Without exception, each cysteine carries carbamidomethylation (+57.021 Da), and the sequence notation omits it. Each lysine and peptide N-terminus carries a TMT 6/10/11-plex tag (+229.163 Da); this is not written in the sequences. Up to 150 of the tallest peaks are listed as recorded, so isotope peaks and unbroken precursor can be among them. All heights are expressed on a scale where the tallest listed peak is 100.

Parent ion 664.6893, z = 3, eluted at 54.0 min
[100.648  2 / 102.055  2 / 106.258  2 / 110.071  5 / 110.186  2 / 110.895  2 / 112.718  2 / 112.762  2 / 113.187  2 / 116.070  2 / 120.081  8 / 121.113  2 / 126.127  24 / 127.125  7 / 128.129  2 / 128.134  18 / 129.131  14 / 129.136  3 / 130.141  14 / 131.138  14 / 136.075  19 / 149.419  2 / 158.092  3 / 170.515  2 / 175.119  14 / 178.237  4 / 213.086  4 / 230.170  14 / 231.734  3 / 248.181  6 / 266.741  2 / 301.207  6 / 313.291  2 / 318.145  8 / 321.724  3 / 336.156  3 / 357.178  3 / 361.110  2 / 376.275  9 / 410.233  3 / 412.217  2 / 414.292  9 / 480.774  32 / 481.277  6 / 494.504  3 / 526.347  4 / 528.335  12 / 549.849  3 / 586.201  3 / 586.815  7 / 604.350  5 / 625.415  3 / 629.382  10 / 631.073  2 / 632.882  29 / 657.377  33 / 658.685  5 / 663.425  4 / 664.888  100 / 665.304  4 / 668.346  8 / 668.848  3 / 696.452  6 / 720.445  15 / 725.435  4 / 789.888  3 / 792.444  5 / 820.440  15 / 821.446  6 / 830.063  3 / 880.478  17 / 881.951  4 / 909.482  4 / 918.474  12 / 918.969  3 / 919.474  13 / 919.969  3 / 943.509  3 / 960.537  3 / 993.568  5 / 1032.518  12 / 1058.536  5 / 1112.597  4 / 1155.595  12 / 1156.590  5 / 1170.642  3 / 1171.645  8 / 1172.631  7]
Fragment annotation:
102.055 → imm E
126.127 → reporter ion
127.125 → reporter ion
128.129 → reporter ion
128.134 → reporter ion
129.131 → reporter ion
129.136 → reporter ion
130.141 → reporter ion
131.138 → reporter ion
136.075 → imm Y
158.092 → y1-17
175.119 → y1
213.086 → int. PD
230.170 → intact tag
301.207 → b1
321.724 → y5(2+)
357.178 → int. INE
414.292 → b2
480.774 → y8(2+)
481.277 → y8(2+) isotope
526.347 → y4-17
528.335 → b3
586.815 → y10(2+)
625.415 → y5-17
629.382 → a4
657.377 → b4
658.685 → prec-18(3+)
668.346 → y11(2+)
668.848 → y11(2+) isotope
696.452 → y6-17
789.888 → y13(2+)
792.444 → a5
820.440 → b5
821.446 → b5 isotope
909.482 → b14(2+)
943.509 → y8-17
960.537 → y8
1032.518 → b7
1058.536 → y9-17
1155.595 → y10-17
1156.590 → y10-17 isotope
1172.631 → y10
Top candidate: AINEYPDSCAVLVRR, 99%
Modified residues: only the fixed ones
Matched intensity: 54%
Cleavages seen: 8 of 14
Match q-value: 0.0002
Species: Felis catus
Neutral mass: 1991.046 Da

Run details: Sample source (organism): Felis catus. Recorded for this sample: material: kidney medulla. Cleavage enzyme: trypsin. Spectra from Orbitrap Fusion Lumos.